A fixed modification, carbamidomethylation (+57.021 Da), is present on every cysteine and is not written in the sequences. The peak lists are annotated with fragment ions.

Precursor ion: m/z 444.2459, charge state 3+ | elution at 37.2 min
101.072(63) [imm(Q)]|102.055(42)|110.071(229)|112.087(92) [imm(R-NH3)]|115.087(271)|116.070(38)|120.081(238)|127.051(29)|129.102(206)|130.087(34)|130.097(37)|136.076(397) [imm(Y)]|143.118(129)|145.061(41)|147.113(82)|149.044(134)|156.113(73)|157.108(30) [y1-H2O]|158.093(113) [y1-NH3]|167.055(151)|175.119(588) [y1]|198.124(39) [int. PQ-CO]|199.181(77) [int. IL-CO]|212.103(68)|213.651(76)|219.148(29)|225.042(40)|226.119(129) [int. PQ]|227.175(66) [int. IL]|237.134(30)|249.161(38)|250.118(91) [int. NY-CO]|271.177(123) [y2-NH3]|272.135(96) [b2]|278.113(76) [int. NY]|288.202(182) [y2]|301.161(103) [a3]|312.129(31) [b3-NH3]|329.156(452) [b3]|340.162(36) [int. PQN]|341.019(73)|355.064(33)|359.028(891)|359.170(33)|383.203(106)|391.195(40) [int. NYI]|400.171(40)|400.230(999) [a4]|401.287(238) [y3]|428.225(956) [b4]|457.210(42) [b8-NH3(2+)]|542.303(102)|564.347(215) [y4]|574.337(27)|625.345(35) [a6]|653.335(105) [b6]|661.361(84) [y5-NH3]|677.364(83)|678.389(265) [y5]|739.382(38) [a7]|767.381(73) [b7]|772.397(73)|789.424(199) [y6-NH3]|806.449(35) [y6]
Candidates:
* RDGVPQNYILR | 99%
Modifications: none | Theoretical neutral mass: 1329.7153 Da | Matched intensity: 64% | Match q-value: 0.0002 | Order not fixed by the main ion series: R1-D2

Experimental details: Organism: Hyphomicrobium sp. MC8b. Conditions of this sample: strain: MC8b; material: cells; medium: mineral minimal medium; time: exponential phase; genome: PRJEB40967. enzyme=trypsin. Which instrument? Q Exactive HF.